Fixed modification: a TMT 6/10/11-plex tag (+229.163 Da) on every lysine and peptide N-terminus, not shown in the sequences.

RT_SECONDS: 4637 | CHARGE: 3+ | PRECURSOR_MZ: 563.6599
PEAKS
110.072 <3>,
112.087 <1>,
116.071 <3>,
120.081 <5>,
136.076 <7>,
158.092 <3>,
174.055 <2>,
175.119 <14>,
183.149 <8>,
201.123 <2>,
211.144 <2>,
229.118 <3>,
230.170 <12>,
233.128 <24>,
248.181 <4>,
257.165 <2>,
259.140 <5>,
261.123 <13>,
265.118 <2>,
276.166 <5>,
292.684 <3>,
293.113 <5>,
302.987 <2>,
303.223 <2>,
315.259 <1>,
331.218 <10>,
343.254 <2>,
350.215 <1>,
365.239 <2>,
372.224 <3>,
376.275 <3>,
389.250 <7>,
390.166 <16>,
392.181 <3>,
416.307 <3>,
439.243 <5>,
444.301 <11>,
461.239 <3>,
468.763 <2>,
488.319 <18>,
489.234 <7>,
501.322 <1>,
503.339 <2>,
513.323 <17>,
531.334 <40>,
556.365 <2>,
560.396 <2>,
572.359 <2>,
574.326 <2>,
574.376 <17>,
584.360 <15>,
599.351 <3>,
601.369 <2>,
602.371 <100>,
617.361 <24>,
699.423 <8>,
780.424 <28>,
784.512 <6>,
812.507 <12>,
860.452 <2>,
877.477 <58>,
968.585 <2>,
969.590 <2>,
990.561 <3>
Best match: TISAPLPYEVLTR
Confidence: 99%
Mods: only the fixed ones
Molecular formula: C75[13C]4H130N17[15N]O22
Calculated mass: 1687.9712 Da
Precursor mass error: -7.9 ppm
Backbone bonds with an ion: 12 of 12
Source protein: Phosphorylase b kinase regulatory subunit (PHKA1, A0A3Q2IC82)
Protein positions: 866-878
Observed mass: 1687.958 Da
Peak annotations: y1 (175.119); y2 (276.166); y3 (389.250); y4 (488.319); y5 (617.361); y6 (780.424); y7 (877.477); y7(2+) (439.243); y8 (990.561); b1 (331.218); b2 (444.301); b3 (531.334); b4 (602.371); b5 (699.423); b6 (812.507); y1-NH3 (158.092); y2-NH3 (259.140); y3-NH3 (372.224); y5-H2O (599.351); y7-NH3 (860.452); b3-H2O (513.323); b4-H2O (584.360); a1 (303.223); a2 (416.307); a3 (503.339); a4 (574.376); a6 (784.512); int PL-CO (183.149); int IS (201.123); int PL (211.144); int EV (229.118); int PY-CO (233.128); int PY (261.123); int YE-CO (265.118); int YE (293.113); int PYE (390.166); int YEV (392.181); int PYEV (489.234); imm(R-NH3) (112.087); imm(Y) (136.076); intact tag (230.170)

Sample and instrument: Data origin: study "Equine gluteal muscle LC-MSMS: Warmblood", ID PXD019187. Sample source (organism): Equus caballus. Sample conditions: strain: Warmblood; material: gluteus medius muscle; mixed groups: myofibrillar myopathy and control horses in one TMT10 set; extract: RIPA buffer protein extract, tryptic peptides. Peptides were produced with trypsin as the protease. Which instrument? Q Exactive HF.